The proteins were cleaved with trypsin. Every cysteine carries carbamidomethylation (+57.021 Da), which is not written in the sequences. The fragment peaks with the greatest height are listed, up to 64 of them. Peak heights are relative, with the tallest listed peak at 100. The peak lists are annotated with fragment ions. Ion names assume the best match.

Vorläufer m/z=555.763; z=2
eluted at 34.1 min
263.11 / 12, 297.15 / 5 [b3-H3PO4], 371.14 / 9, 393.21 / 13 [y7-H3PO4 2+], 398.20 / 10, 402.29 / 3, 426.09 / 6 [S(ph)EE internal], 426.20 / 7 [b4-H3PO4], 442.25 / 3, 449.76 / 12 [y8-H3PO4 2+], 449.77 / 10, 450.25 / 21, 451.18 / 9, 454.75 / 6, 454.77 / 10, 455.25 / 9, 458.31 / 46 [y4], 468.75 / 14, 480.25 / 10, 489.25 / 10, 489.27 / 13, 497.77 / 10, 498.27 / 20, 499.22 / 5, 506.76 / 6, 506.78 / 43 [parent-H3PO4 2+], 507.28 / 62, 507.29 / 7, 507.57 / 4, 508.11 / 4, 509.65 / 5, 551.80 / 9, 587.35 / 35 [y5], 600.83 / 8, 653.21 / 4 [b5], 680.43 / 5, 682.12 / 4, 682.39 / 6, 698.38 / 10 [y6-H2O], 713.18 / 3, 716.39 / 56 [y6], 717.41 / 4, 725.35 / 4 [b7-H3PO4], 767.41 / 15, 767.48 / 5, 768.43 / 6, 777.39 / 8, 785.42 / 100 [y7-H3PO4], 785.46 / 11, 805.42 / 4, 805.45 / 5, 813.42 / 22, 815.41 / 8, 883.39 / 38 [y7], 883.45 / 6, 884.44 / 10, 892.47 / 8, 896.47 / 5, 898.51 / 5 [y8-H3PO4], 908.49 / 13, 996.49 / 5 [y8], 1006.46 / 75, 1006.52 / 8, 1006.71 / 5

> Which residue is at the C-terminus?
Arginine, R.

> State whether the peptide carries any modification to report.
Yes, the peptide bears phosphorylation on S3.

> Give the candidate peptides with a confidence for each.
NLS(ph)EEGLLR
Estimated probability: 99%

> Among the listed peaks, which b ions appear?
b5.

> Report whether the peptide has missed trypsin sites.
Missed sites: 0.

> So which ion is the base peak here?
Identity of m/z 785.42: y7-H3PO4 - the last 7 residues (SEEGLLR), charge 1+ after loss of phosphoric acid.